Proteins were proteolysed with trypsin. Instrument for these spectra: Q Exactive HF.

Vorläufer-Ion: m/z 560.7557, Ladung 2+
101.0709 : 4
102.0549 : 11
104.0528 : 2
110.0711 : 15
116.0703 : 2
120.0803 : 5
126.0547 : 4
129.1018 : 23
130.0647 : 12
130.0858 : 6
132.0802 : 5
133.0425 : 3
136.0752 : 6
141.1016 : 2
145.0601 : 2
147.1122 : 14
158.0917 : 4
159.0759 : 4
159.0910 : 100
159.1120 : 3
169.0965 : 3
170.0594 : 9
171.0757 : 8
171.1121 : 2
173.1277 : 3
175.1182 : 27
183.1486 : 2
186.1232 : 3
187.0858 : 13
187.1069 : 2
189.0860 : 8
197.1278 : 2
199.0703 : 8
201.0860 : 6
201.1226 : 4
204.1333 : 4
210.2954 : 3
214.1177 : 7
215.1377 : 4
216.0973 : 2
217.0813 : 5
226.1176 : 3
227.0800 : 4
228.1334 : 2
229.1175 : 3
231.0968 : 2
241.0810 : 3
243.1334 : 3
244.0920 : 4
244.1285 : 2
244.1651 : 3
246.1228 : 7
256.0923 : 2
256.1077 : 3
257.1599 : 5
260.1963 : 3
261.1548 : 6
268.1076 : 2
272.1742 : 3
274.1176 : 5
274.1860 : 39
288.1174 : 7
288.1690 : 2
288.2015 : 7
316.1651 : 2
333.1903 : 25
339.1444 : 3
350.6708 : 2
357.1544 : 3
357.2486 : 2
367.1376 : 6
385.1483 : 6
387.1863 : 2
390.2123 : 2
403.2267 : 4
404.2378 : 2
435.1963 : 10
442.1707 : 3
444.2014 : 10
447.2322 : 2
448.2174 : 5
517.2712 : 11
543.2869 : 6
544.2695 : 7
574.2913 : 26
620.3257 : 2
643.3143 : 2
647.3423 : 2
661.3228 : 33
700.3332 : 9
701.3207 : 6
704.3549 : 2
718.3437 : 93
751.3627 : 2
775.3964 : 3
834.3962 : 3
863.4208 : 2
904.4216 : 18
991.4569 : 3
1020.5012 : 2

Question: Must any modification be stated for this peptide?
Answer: No, none.

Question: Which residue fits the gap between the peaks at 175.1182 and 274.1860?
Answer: The interval measures 99.0678 and matches valine (V), residue mass 99.0684.

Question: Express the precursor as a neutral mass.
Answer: The neutral mass is 1119.497 Da, from (m/z − 1.00728) × 2.

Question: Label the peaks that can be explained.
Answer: [(175.1182, "y(1)"), (274.1860, "y(2)"), (403.2267, "y(3)"), (517.2712, "y(4)"), (574.2913, "y(5)"), (661.3228, "y(6)"), (718.3437, "y(7)"), (904.4216, "y(8)"), (991.4569, "y(9)"), (217.0813, "b(2)"), (158.0917, "y(1)-NH3"), (257.1599, "y(2)-NH3"), (643.3143, "y(6)-H2O"), (700.3332, "y(7)-H2O"), (701.3207, "y(7)-NH3"), (350.6708, "y(7)-H2O^2"), (444.2014, "y(8)-NH3^2"), (199.0703, "b(2)-H2O"), (385.1483, "b(3)-H2O"), (442.1707, "b(4)-H2O"), (102.0549, "a(1)"), (189.0860, "a(2)"), (145.0601, "internal GS"), (201.1226, "internal EV-CO"), (216.0973, "internal NE-CO"), (229.1175, "internal EV"), (244.0920, "internal NE"), (246.1228, "internal SW-CO"), (256.1077, "internal SW-H2O"), (274.1176, "internal SW"), (159.0910, "imm. W")]

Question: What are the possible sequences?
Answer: {"ESWGSGNEVR": "99%"}

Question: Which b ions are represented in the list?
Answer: b2.

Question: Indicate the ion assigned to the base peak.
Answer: Identity of m/z 159.0910: imm. W - the immonium ion of tryptophan.

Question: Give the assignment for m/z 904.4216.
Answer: The ion y(8) gives the peak at m/z 904.4216; it corresponds to the last 8 residues (WGSGNEVR), charge 1+.